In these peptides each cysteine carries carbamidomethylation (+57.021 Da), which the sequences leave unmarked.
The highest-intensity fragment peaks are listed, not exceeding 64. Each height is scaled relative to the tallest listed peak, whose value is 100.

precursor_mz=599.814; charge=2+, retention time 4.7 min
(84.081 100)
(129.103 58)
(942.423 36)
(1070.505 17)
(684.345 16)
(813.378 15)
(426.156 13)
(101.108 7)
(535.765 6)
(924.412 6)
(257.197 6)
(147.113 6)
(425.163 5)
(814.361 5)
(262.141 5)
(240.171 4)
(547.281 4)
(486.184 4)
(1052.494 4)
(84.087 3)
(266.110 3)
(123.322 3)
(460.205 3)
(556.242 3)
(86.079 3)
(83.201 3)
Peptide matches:
#1 KKEEHREDK - very strong
Modifications: none | Chemical formula: C49H83N17O18 | Calculated monoisotopic mass: 1197.6102 Da | Intensity explained: 86% | Bonds covered: 7 of 8 | Protein: ATPase family AAA domain-containing protein 2 (ATAD2, Q6PL18) | Residues: 117-125 | Taxon: Homo sapiens | Neutral mass: 1197.613 Da
Marked peaks:
147.113: y1
262.141: y2
547.281: y4
684.345: y5
813.378: y6
942.423: y7
1070.505: y8
535.765: y8²⁺
257.197: b2
1052.494: b8
129.103: y1-H2O
924.412: y7-H2O
240.171: b2-NH3
101.108: a1
84.081: imm K-NH3

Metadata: Sample origin: Homo sapiens. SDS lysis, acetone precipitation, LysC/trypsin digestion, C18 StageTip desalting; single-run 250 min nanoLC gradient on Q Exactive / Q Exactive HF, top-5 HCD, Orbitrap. Conditions of this sample: material: cell line; strain: JHOS4. Enzyme used for proteolysis: trypsin. The experiment used HCD for fragmentation.